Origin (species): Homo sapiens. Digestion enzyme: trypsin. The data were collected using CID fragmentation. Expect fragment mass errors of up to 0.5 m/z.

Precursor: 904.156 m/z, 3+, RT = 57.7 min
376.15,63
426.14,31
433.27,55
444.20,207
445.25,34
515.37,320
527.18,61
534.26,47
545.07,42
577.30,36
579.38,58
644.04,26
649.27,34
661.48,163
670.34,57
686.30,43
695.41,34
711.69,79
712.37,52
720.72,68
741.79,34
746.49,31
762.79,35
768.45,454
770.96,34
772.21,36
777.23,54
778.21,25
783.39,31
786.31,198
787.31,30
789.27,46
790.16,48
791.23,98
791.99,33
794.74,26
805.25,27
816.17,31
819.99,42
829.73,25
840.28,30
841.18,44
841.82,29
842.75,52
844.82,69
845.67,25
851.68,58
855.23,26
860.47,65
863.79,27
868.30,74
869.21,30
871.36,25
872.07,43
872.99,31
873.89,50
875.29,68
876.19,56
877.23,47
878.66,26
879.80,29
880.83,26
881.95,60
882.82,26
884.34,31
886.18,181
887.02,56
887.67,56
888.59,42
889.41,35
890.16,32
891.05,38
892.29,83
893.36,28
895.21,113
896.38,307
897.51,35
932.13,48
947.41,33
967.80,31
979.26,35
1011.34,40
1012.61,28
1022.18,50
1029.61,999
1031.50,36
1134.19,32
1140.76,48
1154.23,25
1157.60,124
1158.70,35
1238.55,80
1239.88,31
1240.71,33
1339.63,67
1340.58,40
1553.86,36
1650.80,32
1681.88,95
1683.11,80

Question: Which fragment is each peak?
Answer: y1 = 376.15 | y2 = 433.27 | y3 = 534.26 | y4 = 649.27 | y6 = 875.29 | y8 = 1029.61 | y8++ = 515.37 | y9 = 1157.60 | y11++ = 686.30 | b2 = 444.20 | b5 = 783.39 | b6 = 896.38 | b9 = 1240.71 | b10 = 1339.63 | b12 = 1553.86 | b13 = 1681.88 | b10-H2O++ = 661.48 | b12-H2O++ = 768.45 | b2 isotope = 445.25 | b6 isotope = 897.51 | y9 isotope = 1158.70 | b10 isotope = 1340.58

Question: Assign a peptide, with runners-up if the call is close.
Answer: (+229.16)-TIPQNLPC(+57.02)SVTLQPGPEDTGK(+229.16)
Chance of being right: 0.99
Other contenders: n/a

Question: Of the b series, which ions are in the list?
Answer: b2, b5, b6, b9, b10, b12 and b13.

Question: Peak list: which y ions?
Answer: y1, y2, y3, y4, y6, y8, y9 and y11.

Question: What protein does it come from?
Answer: Beta-arrestin-2 (ARRB2, P32121), residues 119 to 139.

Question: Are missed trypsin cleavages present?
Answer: Count: 0.